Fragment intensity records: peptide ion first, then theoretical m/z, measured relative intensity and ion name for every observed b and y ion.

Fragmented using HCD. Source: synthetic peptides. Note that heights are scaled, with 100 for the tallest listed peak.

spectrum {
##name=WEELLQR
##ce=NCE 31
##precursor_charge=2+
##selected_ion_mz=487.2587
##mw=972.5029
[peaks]
m=175.12;h=49.3 "y(1)",
m=303.18;h=21.6 "y(2)",
m=316.13;h=27.7 "b(2)",
m=329.70;h=0.3 "y(5)^2",
m=416.26;h=43.3 "y(3)",
m=445.17;h=12.6 "b(3)",
m=529.35;h=38.5 "y(4)",
m=558.26;h=3.6 "b(4)",
m=658.39;h=100.0 "y(5)",
m=671.34;h=0.4 "b(5)",
m=787.43;h=70.7 "y(6)"
}

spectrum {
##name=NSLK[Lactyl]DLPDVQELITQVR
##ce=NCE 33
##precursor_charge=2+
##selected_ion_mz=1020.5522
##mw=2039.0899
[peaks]
m=175.12;h=7.4 "y(1)",
m=202.08;h=11.3 "b(2)",
m=274.19;h=3.1 "y(2)",
m=315.17;h=16.2 "b(3)",
m=402.25;h=3.2 "y(3)",
m=503.29;h=13.8 "y(4)",
m=515.28;h=5.6 "b(4)",
m=616.38;h=7.1 "y(5)",
m=630.31;h=9.3 "b(5)",
m=649.36;h=1.2 "y(11)^2",
m=729.46;h=7.1 "y(6)",
m=743.39;h=1.6 "b(6)",
m=858.50;h=5.5 "y(7)",
m=986.56;h=10.6 "y(8)",
m=1085.63;h=17.4 "y(9)",
m=1200.66;h=4.3 "y(10)",
m=1297.71;h=100.0 "y(11)",
m=1410.80;h=14.8 "y(12)",
m=1525.82;h=20.4 "y(13)",
m=1725.94;h=5.7 "y(14)"
}

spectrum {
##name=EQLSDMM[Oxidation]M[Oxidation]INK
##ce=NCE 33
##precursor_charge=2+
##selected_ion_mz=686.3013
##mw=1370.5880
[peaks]
m=147.11;h=38.5 "y(1)",
m=258.11;h=99.4 "b(2)",
m=261.16;h=56.6 "y(2)",
m=371.19;h=11.6 "b(3)",
m=374.24;h=21.9 "y(3)",
m=400.18;h=3.4 "y(6)^2",
m=501.21;h=2.2 "y(8)^2",
m=521.28;h=25.6 "y(4)",
m=668.31;h=21.0 "y(5)",
m=799.35;h=33.7 "y(6)",
m=914.38;h=46.1 "y(7)",
m=1001.41;h=100.0 "y(8)",
m=1114.49;h=44.9 "y(9)"
}

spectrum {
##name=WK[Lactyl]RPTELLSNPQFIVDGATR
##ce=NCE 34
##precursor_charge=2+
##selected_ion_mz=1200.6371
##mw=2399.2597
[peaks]
m=175.12;h=24.5 "y(1)",
m=276.17;h=3.2 "y(2)",
m=387.20;h=8.5 "b(2)",
m=404.23;h=100.0 "y(4)",
m=519.25;h=3.5 "y(5)",
m=543.30;h=16.7 "b(3)",
m=618.32;h=3.0 "y(6)",
m=870.45;h=6.3 "b(6)",
m=1007.54;h=5.2 "y(18)^2",
m=1103.58;h=11.1 "y(10)",
m=1183.65;h=5.1 "b(9)",
m=1217.63;h=3.6 "y(11)",
m=1297.69;h=14.8 "b(10)",
m=1304.66;h=4.1 "y(12)",
m=1417.74;h=7.5 "y(13)",
m=1530.83;h=6.6 "y(14)",
m=1857.97;h=16.2 "y(17)",
m=1997.05;h=37.0 "b(16)"
}

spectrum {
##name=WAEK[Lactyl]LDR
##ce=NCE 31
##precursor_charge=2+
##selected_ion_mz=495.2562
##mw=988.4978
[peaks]
m=175.12;h=34.2 "y(1)",
m=258.12;h=20.7 "b(2)",
m=290.15;h=15.6 "y(2)",
m=294.14;h=0.3 "b(4)^2",
m=302.18;h=4.4 "y(4)^2",
m=366.70;h=0.8 "y(5)^2",
m=387.17;h=5.3 "b(3)",
m=402.22;h=3.2 "y(6)^2",
m=403.23;h=29.5 "y(3)",
m=587.28;h=0.6 "b(4)",
m=603.35;h=29.9 "y(4)",
m=700.37;h=0.5 "b(5)",
m=732.39;h=84.8 "y(5)",
m=803.43;h=100.0 "y(6)"
}

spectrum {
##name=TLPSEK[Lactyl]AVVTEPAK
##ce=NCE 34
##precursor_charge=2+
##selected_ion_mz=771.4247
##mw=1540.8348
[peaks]
m=147.11;h=22.4 "y(1)",
m=215.14;h=3.9 "b(2)",
m=218.15;h=12.3 "y(2)",
m=315.20;h=100.0 "y(3)",
m=372.22;h=3.2 "y(7)^2",
m=444.25;h=1.6 "y(4)",
m=528.27;h=3.3 "b(5)",
m=545.29;h=6.6 "y(5)",
m=644.36;h=6.9 "y(6)",
m=664.36;h=16.1 "y(12)^2",
m=743.43;h=5.6 "y(7)",
m=814.47;h=6.4 "y(8)",
m=1014.58;h=3.5 "y(9)",
m=1143.63;h=2.8 "y(10)",
m=1230.66;h=6.9 "y(11)",
m=1327.71;h=6.9 "y(12)"
}

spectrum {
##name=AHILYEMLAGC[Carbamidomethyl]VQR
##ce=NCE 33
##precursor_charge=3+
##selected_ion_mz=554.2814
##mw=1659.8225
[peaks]
m=175.12;h=17.8 "y(1)",
m=209.10;h=15.7 "b(2)",
m=281.64;h=3.3 "y(4)^2",
m=303.18;h=8.9 "y(2)",
m=322.19;h=27.8 "b(3)",
m=364.19;h=5.1 "b(6)^2",
m=402.25;h=18.7 "y(3)",
m=435.27;h=16.4 "b(4)",
m=562.28;h=17.9 "y(4)",
m=598.33;h=13.0 "b(5)",
m=619.30;h=89.3 "y(5)",
m=690.34;h=100.0 "y(6)",
m=727.38;h=65.7 "b(6)",
m=803.42;h=21.7 "y(7)",
m=858.42;h=37.3 "b(7)",
m=934.46;h=3.1 "y(8)",
m=971.50;h=3.4 "b(8)"
}

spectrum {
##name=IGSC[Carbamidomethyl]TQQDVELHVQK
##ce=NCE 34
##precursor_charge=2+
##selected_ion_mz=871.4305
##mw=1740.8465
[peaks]
m=147.11;h=19.3 "y(1)",
m=171.11;h=27.0 "b(2)",
m=258.14;h=73.6 "b(3)",
m=275.17;h=58.6 "y(2)",
m=374.24;h=55.0 "y(3)",
m=418.18;h=12.9 "b(4)",
m=511.30;h=100.0 "y(4)",
m=519.22;h=5.6 "b(5)",
m=548.29;h=2.6 "y(9)^2",
m=624.38;h=54.5 "y(5)",
m=647.28;h=9.1 "b(6)",
m=684.81;h=5.7 "b(12)^2",
m=734.35;h=15.4 "b(13)^2",
m=742.86;h=6.1 "y(12)^2",
m=753.43;h=49.0 "y(6)",
m=775.34;h=6.8 "b(7)",
m=786.38;h=8.2 "y(13)^2",
m=798.38;h=2.4 "b(14)^2",
m=814.89;h=9.5 "y(14)^2",
m=852.49;h=39.7 "y(7)",
m=890.37;h=14.8 "b(8)",
m=967.52;h=73.3 "y(8)",
m=989.44;h=5.6 "b(9)",
m=1095.58;h=60.7 "y(9)",
m=1118.48;h=11.9 "b(10)",
m=1223.64;h=33.2 "y(10)",
m=1231.56;h=11.2 "b(11)",
m=1324.69;h=40.6 "y(11)",
m=1368.62;h=17.9 "b(12)",
m=1467.69;h=11.0 "b(13)",
m=1484.72;h=5.0 "y(12)",
m=1571.75;h=3.2 "y(13)",
m=1628.77;h=6.1 "y(14)"
}

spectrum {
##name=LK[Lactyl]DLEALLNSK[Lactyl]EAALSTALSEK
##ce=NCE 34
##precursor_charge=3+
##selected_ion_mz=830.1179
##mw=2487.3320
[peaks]
m=147.11;h=17.3 "y(1)",
m=276.16;h=11.7 "y(2)",
m=314.21;h=34.8 "b(2)",
m=363.19;h=68.4 "y(3)",
m=428.24;h=4.5 "b(7)^2",
m=429.23;h=61.8 "b(3)",
m=476.27;h=41.1 "y(4)",
m=542.32;h=14.6 "b(4)",
m=547.31;h=27.9 "y(5)",
m=585.32;h=3.1 "b(10)^2",
m=648.36;h=35.5 "y(6)",
m=671.36;h=21.3 "b(5)",
m=735.39;h=100.0 "y(7)",
m=742.40;h=68.2 "b(6)",
m=820.94;h=2.6 "b(14)^2",
m=848.47;h=75.7 "y(8)",
m=855.48;h=72.5 "b(7)",
m=919.51;h=64.9 "y(9)",
m=968.57;h=25.8 "b(8)",
m=990.55;h=81.7 "y(10)",
m=1082.61;h=11.2 "b(9)",
m=1119.59;h=81.0 "y(11)",
m=1169.64;h=18.5 "b(10)",
m=1319.71;h=19.2 "y(12)",
m=1406.74;h=18.2 "y(13)",
m=1520.78;h=8.9 "y(14)"
}

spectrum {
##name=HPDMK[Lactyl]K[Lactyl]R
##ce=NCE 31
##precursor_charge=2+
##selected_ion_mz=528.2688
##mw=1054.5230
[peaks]
m=175.12;h=24.4 "y(1)",
m=235.12;h=49.3 "b(2)",
m=350.15;h=0.9 "b(3)",
m=353.70;h=0.2 "y(4)^2",
m=375.24;h=5.5 "y(2)",
m=459.74;h=89.0 "y(6)^2",
m=481.19;h=0.4 "b(4)",
m=575.35;h=3.9 "y(3)",
m=681.30;h=1.3 "b(5)",
m=706.39;h=37.5 "y(4)",
m=821.42;h=47.6 "y(5)",
m=881.42;h=1.7 "b(6)",
m=918.47;h=100.0 "y(6)"
}

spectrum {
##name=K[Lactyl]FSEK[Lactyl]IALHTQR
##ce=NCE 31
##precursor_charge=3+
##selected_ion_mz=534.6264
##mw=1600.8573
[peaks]
m=175.12;h=25.5 "y(1)",
m=271.15;h=13.0 "y(4)^2",
m=303.18;h=11.7 "y(2)",
m=327.69;h=2.8 "y(5)^2",
m=348.19;h=24.1 "b(2)",
m=363.21;h=13.2 "y(6)^2",
m=382.69;h=2.9 "b(5)^2",
m=404.23;h=32.7 "y(3)",
m=419.75;h=8.1 "y(7)^2",
m=435.22;h=9.1 "b(3)",
m=439.24;h=3.0 "b(6)^2",
m=474.76;h=1.5 "b(7)^2",
m=519.81;h=21.2 "y(8)^2",
m=541.28;h=47.4 "y(4)",
m=564.27;h=17.1 "b(4)",
m=584.33;h=11.7 "y(9)^2",
m=599.83;h=1.1 "b(9)^2",
m=627.84;h=100.0 "y(10)^2",
m=650.35;h=1.1 "b(10)^2",
m=654.37;h=37.9 "y(5)",
m=701.38;h=32.4 "y(11)^2",
m=725.41;h=79.6 "y(6)",
m=764.38;h=10.6 "b(5)",
m=838.49;h=41.1 "y(7)",
m=877.47;h=2.4 "b(6)",
m=948.50;h=1.0 "b(7)",
m=1038.61;h=7.6 "y(8)",
m=1061.59;h=0.6 "b(8)",
m=1167.65;h=1.2 "y(9)",
m=1254.68;h=2.7 "y(10)"
}

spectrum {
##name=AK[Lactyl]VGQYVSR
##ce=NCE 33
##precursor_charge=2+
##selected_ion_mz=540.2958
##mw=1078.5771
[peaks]
m=175.12;h=27.5 "y(1)",
m=262.15;h=4.8 "y(2)",
m=272.16;h=47.3 "b(2)",
m=361.22;h=3.0 "y(3)",
m=371.23;h=9.4 "b(3)",
m=504.78;h=2.0 "y(8)^2",
m=524.28;h=8.3 "y(4)",
m=652.34;h=8.0 "y(5)",
m=709.36;h=77.3 "y(6)",
m=719.37;h=9.2 "b(6)",
m=808.43;h=100.0 "y(7)",
m=818.44;h=9.4 "b(7)"
}